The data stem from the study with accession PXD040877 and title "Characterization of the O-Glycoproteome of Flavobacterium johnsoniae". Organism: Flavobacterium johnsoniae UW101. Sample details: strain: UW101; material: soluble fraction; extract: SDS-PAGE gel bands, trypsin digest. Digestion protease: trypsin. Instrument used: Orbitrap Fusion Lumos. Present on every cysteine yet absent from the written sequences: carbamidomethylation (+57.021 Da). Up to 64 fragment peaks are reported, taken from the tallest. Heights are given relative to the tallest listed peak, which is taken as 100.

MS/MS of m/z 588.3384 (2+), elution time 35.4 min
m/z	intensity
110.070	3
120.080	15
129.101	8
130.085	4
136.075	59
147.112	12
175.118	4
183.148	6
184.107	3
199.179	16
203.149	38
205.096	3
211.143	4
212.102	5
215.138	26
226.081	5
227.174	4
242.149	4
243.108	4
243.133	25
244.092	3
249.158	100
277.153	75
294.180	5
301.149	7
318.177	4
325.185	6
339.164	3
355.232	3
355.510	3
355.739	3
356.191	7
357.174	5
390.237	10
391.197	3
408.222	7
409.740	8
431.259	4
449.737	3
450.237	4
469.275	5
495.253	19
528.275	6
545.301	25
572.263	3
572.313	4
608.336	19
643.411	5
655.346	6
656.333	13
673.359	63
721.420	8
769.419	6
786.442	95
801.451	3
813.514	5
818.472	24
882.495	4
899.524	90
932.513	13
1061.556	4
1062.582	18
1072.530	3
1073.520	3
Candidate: LYIIQNIDR[Dimethyl]
Chance of being right: 90%
Mods: dimethylation on R9 | Formula: C54H90N14O15 | Calculated mass: 1174.6710 Da | Share of listed intensity explained: 70% | Backbone bonds with an ion: 8 of 8 | Source protein: DNA helicase RecQ (Fjoh_0281, A5FNA4) | Neutral mass: 1174.662 Da | Stretches of unproven order: none
Matched peaks: {"136.075": "Y immonium", "199.179": "int(II-CO)", "203.149": "y1", "227.174": "int(II)", "242.149": "int(IQ)", "243.108": "int(QN)", "249.158": "a2", "277.153": "b2", "301.149": "y2-NH3", "318.177": "y2", "355.232": "int(IIQ)", "356.191": "int(IQN)", "390.237": "b3", "431.259": "y3", "469.275": "int(IIQN)", "528.275": "y4-NH3", "545.301": "y4", "655.346": "y5-H2O", "656.333": "y5-NH3", "673.359": "y5", "769.419": "y6-NH3", "786.442": "y6", "882.495": "y7-NH3", "899.524": "y7", "1062.582": "y8"}